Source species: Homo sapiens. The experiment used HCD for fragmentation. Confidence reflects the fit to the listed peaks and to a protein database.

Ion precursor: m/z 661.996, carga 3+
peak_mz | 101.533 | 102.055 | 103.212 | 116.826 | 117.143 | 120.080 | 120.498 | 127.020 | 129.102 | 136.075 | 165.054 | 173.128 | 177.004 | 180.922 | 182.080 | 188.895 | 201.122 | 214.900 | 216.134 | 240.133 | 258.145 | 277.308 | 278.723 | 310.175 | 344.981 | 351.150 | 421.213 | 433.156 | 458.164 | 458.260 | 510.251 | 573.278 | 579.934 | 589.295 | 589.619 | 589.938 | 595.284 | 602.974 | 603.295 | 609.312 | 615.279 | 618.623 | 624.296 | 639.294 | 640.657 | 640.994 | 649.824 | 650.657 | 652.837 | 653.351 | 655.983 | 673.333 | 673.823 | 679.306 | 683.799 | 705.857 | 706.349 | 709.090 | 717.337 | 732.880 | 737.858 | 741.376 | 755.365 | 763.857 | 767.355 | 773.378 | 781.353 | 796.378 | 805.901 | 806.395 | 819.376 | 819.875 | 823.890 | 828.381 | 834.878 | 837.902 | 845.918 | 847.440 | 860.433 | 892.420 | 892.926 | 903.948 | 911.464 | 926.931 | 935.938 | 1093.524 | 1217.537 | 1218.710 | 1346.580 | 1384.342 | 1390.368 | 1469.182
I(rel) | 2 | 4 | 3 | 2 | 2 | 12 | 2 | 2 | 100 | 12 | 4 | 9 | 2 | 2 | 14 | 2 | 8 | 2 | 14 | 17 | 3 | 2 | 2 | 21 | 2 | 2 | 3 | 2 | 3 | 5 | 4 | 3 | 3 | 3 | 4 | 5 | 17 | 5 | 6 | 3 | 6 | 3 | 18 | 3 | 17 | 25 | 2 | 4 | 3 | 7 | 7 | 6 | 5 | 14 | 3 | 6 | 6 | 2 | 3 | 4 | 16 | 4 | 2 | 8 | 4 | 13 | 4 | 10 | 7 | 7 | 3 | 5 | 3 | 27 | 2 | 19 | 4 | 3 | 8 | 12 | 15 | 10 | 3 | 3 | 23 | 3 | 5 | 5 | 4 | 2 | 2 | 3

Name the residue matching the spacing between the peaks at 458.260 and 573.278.
It works out to 115.018, which fits aspartate (D) (residue mass 115.027).

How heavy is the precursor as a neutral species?
1982.966 Da; that is (m/z − 1.00728) times 3.

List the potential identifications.
LSKEDIERM[+15.9949]VQEAEKY (near certain, 99%)

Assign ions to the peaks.
828.381 y13++; 640.994 p-CH4SO+++ 13C; 935.938 y15++; 310.175 y2; 837.902 b14++; 624.296 y15+++; 640.657 p-CH4SO+++; 595.284 y14+++; 737.858 b12++; 892.926 b15-H2O++; 182.080 y1; 773.378 b13++; 136.075 Y immonium; 892.420 y14++; 903.948 y15-CH4SO++; 796.378 y13-CH4SO++; 173.128 a2; 201.122 b2; 763.857 y12++; 655.983 p-H2O+++; 673.333 b11++; 706.349 y11++; 819.875 y13-NH3++; 458.260 b4; 767.355 y6; 102.055 E immonium; 510.251 y4; 573.278 b5; 819.376 y13-H2O++; 609.312 b10++; 639.294 y5; 926.931 y15-H2O++; 421.213 y3-H2O